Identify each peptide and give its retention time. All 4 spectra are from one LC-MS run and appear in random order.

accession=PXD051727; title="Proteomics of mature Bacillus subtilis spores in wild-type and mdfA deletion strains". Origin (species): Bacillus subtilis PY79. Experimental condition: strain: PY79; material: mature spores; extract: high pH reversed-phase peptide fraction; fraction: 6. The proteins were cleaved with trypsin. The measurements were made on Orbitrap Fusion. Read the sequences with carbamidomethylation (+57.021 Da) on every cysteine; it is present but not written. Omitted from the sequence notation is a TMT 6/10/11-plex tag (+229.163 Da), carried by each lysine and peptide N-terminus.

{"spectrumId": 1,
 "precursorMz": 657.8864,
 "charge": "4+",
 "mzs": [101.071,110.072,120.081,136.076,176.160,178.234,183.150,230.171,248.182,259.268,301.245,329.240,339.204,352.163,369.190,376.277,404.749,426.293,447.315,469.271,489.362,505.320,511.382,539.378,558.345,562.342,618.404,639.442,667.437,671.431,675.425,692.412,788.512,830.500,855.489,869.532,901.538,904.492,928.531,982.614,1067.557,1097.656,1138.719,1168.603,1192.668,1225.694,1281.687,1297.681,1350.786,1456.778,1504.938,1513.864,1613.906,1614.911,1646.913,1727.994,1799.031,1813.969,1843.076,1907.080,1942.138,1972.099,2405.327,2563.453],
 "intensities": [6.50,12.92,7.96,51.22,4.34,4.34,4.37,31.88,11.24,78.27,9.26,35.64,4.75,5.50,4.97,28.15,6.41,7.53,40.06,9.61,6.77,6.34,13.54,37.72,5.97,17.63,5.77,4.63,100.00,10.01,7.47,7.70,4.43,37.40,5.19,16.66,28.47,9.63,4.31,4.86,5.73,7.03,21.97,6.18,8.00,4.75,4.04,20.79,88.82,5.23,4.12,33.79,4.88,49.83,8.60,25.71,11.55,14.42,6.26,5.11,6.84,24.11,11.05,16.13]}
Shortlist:
1. VPIQYALTYPDRLPLPDAK | almost certain
Ion assignments:
| m/z | ion |
|---|---|
| 101.071 | immonium Q |
| 136.076 | immonium Y |
| 230.171 | whole tag |
| 301.245 | a(1) |
| 329.240 | b(1) |
| 339.204 | internal-PIQ |
| 369.190 | internal-PDR |
| 376.277 | y(1) |
| 426.293 | b(2) |
| 447.315 | y(2) |
| 511.382 | a(3) |
| 539.378 | b(3) |
| 562.342 | y(3) |
| 639.442 | a(4) |
| 667.437 | b(4) |
| 692.412 | internal-PDRLPL |
| 830.500 | b(5) |
| 855.489 | y(13)-H2O++ |
| 869.532 | y(6) |
| 901.538 | b(6) |
| 982.614 | y(7) |
| 1097.656 | b(8)-H2O |
| 1138.719 | y(8) |
| 1513.864 | y(11) |
| 1614.911 | y(12) |
| 1646.913 | b(12) |
| 1727.994 | y(13) |
| 1799.031 | y(14) |
Recorded at 91.4 min

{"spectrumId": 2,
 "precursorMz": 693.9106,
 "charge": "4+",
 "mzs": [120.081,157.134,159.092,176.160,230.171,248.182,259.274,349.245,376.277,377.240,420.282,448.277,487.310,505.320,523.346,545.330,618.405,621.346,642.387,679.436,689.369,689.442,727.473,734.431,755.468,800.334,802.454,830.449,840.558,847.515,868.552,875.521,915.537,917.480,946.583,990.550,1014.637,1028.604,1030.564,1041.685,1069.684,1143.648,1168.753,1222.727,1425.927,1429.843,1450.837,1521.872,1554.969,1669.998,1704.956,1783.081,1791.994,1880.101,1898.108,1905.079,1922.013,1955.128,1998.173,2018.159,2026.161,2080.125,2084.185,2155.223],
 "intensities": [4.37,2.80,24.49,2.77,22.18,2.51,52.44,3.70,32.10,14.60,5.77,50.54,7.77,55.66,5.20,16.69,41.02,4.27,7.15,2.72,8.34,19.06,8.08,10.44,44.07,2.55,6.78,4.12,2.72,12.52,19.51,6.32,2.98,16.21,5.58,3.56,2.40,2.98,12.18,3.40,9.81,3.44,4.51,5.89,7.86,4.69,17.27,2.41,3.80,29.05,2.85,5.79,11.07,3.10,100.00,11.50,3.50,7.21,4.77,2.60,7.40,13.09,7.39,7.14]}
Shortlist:
1. FAPPLIISKEDLDWAIEK | almost certain
Ion assignments:
| m/z | ion |
|---|---|
| 120.081 | immonium F |
| 159.092 | immonium W |
| 230.171 | whole tag |
| 349.245 | a(1) |
| 376.277 | y(1) |
| 377.240 | b(1) |
| 420.282 | a(2) |
| 448.277 | b(2) |
| 487.310 | y(2)-H2O |
| 505.320 | y(2) |
| 545.330 | b(3) |
| 618.405 | y(3) |
| 642.387 | b(4) |
| 689.369 | internal-SKED |
| 689.442 | y(4) |
| 727.473 | a(5) |
| 755.468 | b(5) |
| 840.558 | a(6) |
| 868.552 | b(6) |
| 875.521 | y(5) |
| 990.550 | y(6) |
| 1425.927 | b(9) |
| 1554.969 | b(10) |
| 1669.998 | b(11) |
| 1704.956 | y(10) |
| 1783.081 | b(12) |
| 1791.994 | y(11) |
| 1880.101 | b(13)-H2O |
| 1898.108 | b(13) |
| 1905.079 | y(12) |
| 2018.159 | y(13) |
| 2084.185 | b(14) |
| 2155.223 | b(15) |
Recorded at 109.0 min

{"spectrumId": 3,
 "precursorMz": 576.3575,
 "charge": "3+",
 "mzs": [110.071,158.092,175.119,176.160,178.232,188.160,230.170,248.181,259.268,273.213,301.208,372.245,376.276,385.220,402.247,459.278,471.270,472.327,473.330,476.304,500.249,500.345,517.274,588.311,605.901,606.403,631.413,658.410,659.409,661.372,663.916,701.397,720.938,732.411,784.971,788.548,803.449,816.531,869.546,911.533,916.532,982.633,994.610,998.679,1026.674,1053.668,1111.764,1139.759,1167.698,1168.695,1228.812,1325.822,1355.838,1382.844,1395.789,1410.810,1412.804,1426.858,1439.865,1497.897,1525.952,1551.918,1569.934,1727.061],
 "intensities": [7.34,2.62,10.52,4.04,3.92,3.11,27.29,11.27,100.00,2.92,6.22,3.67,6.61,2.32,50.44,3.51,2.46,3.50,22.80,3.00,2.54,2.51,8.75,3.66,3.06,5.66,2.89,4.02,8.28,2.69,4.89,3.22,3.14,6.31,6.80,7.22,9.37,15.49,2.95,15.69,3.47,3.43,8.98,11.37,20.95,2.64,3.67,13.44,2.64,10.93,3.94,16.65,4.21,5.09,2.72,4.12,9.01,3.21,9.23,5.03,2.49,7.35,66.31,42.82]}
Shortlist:
1. AASKPIIADGGIR | almost certain
Ion assignments:
| m/z | ion |
|---|---|
| 158.092 | y(1)-NH3 |
| 175.119 | y(1) |
| 230.170 | whole tag |
| 273.213 | a(1) |
| 301.208 | b(1) |
| 372.245 | b(2) |
| 385.220 | y(4)-NH3 |
| 402.247 | y(4) |
| 459.278 | b(3) |
| 500.249 | y(5)-NH3 |
| 517.274 | y(5) |
| 588.311 | y(6) |
| 605.901 | b(8)++ |
| 701.397 | y(7) |
| 816.531 | b(4) |
| 911.533 | y(9) |
| 998.679 | a(6) |
| 1026.674 | b(6) |
| 1111.764 | a(7) |
| 1139.759 | b(7) |
| 1325.822 | b(9) |
| 1382.844 | b(10) |
| 1426.858 | y(12) |
| 1439.865 | b(11) |
| 1727.061 | parent |
Recorded at 44.1 min

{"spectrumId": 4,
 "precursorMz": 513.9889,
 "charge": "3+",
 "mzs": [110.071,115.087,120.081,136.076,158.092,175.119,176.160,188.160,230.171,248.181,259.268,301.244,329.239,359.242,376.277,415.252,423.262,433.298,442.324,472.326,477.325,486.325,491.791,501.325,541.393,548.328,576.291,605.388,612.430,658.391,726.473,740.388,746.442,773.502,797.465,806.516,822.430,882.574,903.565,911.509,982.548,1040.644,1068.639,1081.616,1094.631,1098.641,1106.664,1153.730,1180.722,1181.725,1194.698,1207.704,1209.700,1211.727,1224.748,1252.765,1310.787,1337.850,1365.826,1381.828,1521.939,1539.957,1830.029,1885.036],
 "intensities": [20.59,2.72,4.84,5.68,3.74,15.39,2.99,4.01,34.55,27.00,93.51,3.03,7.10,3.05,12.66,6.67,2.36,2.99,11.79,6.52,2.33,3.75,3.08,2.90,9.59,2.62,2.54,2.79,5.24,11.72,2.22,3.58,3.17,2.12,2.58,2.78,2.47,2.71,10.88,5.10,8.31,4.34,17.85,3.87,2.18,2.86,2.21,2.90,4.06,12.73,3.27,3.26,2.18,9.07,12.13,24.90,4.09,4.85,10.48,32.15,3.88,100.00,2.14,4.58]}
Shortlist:
1. VLVANRGEIAIR | almost certain
Ion assignments:
| m/z | ion |
|---|---|
| 158.092 | y(1)-NH3 |
| 175.119 | y(1) |
| 230.171 | whole tag |
| 301.244 | a(1) |
| 329.239 | b(1) |
| 359.242 | y(3) |
| 442.324 | b(2) |
| 472.326 | y(4) |
| 541.393 | b(3) |
| 612.430 | b(4) |
| 658.391 | y(6) |
| 726.473 | b(5) |
| 797.465 | y(7)-NH3 |
| 882.574 | b(6) |
| 911.509 | y(8)-NH3 |
| 982.548 | y(9)-NH3 |
| 1040.644 | a(8) |
| 1068.639 | b(8) |
| 1081.616 | y(10)-NH3 |
| 1098.641 | y(10) |
| 1153.730 | a(9) |
| 1181.725 | b(9) |
| 1194.698 | y(11)-NH3 |
| 1211.727 | y(11) |
| 1252.765 | b(10) |
| 1539.957 | parent |
Recorded at 51.1 min